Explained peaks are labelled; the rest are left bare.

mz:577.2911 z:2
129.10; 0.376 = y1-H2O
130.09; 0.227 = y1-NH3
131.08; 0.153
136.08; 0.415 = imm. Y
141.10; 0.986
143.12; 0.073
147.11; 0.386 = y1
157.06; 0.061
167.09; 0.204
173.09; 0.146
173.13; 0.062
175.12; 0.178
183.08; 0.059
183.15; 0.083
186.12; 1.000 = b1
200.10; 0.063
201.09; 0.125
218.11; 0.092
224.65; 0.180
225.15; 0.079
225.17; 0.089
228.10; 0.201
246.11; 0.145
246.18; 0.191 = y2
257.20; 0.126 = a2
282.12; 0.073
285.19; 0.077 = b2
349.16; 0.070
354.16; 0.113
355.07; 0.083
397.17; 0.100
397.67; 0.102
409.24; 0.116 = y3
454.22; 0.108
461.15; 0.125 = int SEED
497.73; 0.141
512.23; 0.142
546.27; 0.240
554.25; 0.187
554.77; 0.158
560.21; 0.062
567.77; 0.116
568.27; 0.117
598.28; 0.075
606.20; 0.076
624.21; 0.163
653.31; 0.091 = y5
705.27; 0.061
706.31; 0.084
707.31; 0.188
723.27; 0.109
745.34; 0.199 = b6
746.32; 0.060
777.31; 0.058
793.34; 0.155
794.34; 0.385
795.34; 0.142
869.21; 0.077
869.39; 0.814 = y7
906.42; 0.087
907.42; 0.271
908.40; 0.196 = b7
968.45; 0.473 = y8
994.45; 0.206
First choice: (cam)-KVSEEDYVK, probability 75%; else K(cam)VSEEDYVK, probability 15%

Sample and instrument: The sample material stems from Arabidopsis thaliana. Conditions of this sample: material: anthers; time: flower stage 12-15; extract: immunoprecipitate. Digestion enzyme: trypsin. The measurements used LTQ as the mass spectrometer and HCD for fragmentation.